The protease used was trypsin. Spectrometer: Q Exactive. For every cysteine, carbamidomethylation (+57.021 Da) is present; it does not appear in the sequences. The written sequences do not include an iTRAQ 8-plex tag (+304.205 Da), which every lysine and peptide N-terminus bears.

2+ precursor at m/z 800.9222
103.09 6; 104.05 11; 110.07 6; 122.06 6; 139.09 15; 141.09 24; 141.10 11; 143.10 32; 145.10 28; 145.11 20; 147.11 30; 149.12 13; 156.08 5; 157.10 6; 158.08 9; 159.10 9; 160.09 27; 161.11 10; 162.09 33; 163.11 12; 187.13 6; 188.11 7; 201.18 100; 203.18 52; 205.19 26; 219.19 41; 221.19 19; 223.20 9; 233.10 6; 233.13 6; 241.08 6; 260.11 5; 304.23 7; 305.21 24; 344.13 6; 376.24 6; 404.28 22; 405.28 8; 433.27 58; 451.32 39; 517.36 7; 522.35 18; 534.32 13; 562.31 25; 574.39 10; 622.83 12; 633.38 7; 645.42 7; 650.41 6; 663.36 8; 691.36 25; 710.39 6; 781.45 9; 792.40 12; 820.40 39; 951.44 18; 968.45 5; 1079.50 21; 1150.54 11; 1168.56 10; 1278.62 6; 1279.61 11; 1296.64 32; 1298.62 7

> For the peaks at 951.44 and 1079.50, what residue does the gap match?
The step is 128.06; glutamine (Q) has residue mass 128.06 and matches it.

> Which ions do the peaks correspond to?
immonium M 104.05 | tag ion 305.21 | a1+ 405.28 | b1+ 433.27 | y1+ 451.32 | y2+ 522.35 | a2+ 534.32 | b2+ 562.31 | y3-NH3+ 633.38 | y3+ 650.41 | a3+ 663.36 | b3+ 691.36 | y4+ 781.45 | parent-NH3++ 792.40 | b4+ 820.40 | b5+ 951.44 | b6+ 1079.50 | b7+ 1150.54 | y7+ 1168.56

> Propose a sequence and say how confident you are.
1) QEEEMQAK (0.99)

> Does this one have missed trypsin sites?
The peptide contains none.

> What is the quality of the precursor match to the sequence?
-5.6 ppm, based on a calculated m/z of 800.9267.

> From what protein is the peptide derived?
Myosin-11 (MYH11, P35749), residues 850 to 857.